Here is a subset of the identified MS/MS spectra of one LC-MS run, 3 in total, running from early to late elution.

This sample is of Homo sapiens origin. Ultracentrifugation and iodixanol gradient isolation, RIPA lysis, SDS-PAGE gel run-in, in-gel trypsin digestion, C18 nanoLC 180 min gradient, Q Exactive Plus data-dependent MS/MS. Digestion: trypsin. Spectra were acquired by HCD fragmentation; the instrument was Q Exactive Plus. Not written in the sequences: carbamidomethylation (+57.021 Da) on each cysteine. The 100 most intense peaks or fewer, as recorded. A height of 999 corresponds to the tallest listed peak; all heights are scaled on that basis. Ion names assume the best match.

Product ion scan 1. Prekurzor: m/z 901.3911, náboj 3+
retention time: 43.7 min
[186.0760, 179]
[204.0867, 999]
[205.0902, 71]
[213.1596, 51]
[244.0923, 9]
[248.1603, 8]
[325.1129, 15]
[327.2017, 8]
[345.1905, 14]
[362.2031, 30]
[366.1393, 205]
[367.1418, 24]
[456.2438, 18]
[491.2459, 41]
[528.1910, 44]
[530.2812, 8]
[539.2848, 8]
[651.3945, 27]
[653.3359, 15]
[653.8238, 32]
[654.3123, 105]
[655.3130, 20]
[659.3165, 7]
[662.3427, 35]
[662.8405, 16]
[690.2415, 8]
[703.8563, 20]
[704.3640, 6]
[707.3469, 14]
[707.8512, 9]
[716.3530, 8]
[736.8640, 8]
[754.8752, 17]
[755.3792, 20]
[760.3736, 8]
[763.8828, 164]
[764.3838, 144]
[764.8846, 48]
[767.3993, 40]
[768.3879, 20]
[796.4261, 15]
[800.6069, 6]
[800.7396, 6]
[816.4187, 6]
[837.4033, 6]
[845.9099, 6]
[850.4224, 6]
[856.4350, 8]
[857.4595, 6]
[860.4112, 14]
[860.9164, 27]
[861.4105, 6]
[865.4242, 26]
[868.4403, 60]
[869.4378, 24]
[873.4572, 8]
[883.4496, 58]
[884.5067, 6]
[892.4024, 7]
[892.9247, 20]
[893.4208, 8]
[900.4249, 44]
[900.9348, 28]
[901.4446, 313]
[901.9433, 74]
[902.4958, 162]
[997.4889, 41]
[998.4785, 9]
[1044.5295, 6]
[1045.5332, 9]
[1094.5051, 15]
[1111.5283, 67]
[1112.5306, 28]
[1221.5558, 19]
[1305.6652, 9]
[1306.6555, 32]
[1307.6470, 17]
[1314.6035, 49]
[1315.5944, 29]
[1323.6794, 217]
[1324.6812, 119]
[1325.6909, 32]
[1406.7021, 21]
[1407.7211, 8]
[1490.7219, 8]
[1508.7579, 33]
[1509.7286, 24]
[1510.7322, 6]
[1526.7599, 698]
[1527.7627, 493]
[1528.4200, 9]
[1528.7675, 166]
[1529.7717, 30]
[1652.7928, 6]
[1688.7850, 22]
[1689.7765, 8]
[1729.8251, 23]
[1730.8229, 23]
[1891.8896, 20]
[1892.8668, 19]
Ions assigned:
HexNAc: 204.0867
Y1: 1526.7599
Y1 isotope: 1527.7627
Y0: 1323.6794
HexHexNAc: 366.1393
HexNAc-H2O: 186.0760
Y1 2nd isotope: 1528.7675
Y1 2+: 763.8828
Y1 2+ isotope: 764.3838
Y0 isotope: 1324.6812
y5: 654.3123
HexNAc isotope: 205.0902
y9: 1111.5283
y7: 868.4403
b2: 213.1596
Y1 2+ 2nd isotope: 764.8846
Hex2HexNAc: 528.1910
y4: 491.2459
y8: 997.4889
y6: 767.3993
Y0 2+: 662.3427
Y0 2nd isotope: 1325.6909
y3: 362.2031
Y1 3rd isotope: 1529.7717
y9 isotope: 1112.5306
Y2 2+: 865.4242
HexHexNAc isotope: 367.1418
y7 isotope: 869.4378
Y2: 1729.8251
Y2 isotope: 1730.8229
y5 isotope: 655.3130
Y3: 1891.8896
b4: 456.2438
Y0 2+ isotope: 662.8405
y9-NH3: 1094.5051
NE internal: 244.0923
Best candidate: IVN[Glycan:HexNAc2Hex6]ETLYENTK
Posterior probability: 90%

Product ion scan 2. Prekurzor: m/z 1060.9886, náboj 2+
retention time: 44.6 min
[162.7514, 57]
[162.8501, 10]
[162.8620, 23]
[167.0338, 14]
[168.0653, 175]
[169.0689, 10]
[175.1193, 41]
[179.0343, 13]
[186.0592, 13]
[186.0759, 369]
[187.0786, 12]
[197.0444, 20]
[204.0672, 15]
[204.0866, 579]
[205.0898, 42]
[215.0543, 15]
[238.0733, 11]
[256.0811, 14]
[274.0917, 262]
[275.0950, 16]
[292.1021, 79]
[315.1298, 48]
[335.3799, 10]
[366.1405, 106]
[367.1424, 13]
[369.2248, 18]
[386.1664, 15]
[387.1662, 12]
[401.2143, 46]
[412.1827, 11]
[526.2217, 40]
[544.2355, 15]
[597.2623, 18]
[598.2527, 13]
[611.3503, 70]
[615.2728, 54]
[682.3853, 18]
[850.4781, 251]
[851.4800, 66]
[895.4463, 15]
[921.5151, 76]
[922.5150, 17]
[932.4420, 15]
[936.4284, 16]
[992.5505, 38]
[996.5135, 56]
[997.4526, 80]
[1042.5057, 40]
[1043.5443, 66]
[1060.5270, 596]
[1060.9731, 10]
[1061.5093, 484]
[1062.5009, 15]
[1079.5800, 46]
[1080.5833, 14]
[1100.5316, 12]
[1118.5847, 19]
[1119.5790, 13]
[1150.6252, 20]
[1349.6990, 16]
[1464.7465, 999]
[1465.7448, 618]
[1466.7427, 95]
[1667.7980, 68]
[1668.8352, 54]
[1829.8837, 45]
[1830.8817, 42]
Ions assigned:
Y0: 1464.7465
Y0 isotope: 1465.7448
HexNAc: 204.0866
HexNAc-H2O: 186.0759
NeuAc-H2O: 274.0917
y8: 850.4781
HexNAc-2H2O: 168.0653
HexHexNAc: 366.1405
Y0 2nd isotope: 1466.7427
NeuAc: 292.1021
y9: 921.5151
y5: 611.3503
y8 isotope: 851.4800
b7: 615.2728
b3: 315.1298
y3: 401.2143
y11: 1079.5800
HexNAc isotope: 205.0898
y1: 175.1193
b6-H2O: 526.2217
y10: 992.5505
y12: 1150.6252
b7-H2O: 597.2623
y6: 682.3853
y9 isotope: 922.5150
NeuAc-H2O isotope: 275.0950
b4: 386.1664
b6: 544.2355
y11 isotope: 1080.5833
HexHexNAc isotope: 367.1424
HexNAc-H2O isotope: 187.0786
HexNAc-2H2O isotope: 169.0689
Best candidate: DAQAS[Glycan:O-HexNAc1Hex1NeuAc1]AAPAAPLPER
Posterior probability: 90%

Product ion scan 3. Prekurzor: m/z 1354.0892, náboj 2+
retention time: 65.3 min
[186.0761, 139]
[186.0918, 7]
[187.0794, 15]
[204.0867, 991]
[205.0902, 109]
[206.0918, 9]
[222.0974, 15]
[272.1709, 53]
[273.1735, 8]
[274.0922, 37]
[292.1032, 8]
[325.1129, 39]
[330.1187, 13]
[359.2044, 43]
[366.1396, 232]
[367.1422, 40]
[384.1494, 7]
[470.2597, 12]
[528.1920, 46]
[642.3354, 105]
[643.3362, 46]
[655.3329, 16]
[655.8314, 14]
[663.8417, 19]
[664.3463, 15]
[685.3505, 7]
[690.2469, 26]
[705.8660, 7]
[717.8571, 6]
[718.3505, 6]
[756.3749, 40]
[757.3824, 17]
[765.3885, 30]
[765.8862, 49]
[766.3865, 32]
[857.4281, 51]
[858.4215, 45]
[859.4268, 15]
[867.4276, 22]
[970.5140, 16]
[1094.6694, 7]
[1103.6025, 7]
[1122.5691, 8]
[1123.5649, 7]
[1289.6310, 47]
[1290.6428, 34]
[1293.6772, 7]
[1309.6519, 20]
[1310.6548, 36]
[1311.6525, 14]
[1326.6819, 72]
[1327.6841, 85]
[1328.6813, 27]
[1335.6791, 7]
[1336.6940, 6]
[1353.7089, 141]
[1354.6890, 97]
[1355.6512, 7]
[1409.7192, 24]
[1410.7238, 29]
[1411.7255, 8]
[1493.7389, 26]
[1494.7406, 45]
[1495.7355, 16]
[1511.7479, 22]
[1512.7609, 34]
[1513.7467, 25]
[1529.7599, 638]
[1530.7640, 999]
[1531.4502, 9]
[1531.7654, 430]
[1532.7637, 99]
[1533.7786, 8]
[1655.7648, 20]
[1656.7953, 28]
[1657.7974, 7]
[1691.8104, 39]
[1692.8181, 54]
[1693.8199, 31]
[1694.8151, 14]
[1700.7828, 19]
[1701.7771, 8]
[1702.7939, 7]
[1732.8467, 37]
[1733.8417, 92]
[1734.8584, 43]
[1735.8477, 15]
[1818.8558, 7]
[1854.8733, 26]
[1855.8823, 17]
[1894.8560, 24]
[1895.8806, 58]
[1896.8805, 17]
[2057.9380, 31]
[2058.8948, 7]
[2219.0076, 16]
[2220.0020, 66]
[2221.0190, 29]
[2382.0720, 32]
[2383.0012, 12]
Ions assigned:
Y1 isotope: 1530.7640
HexNAc: 204.0867
Y1: 1529.7599
Y1 2nd isotope: 1531.7654
HexHexNAc: 366.1396
HexNAc-H2O: 186.0761
HexNAc isotope: 205.0902
y5: 642.3354
Y1 3rd isotope: 1532.7637
Y2 isotope: 1733.8417
Y0 isotope: 1327.6841
Y0: 1326.6819
Y5 isotope: 2220.0020
y2: 272.1709
y7: 857.4281
Hex2HexNAc: 528.1920
y5 isotope: 643.3362
Y2 2nd isotope: 1734.8584
y3: 359.2044
HexHexNAc isotope: 367.1422
y6: 756.3749
Y2: 1732.8467
b7-NH3 isotope: 766.3865
b7-NH3: 765.3885
Y5 2nd isotope: 2221.0190
Y0 2nd isotope: 1328.6813
Y0 2+: 663.8417
y6 isotope: 757.3824
y8: 970.5140
Y5: 2219.0076
HexNAc-H2O isotope: 187.0794
Y2 3rd isotope: 1735.8477
Y0 2+ isotope: 664.3463
b4: 470.2597
HexNAc 2nd isotope: 206.0918
y2 isotope: 273.1735
Best candidate: LEN[Glycan:HexNAc2Hex6]ITNPWSPR selected as M+2
Posterior probability: 90%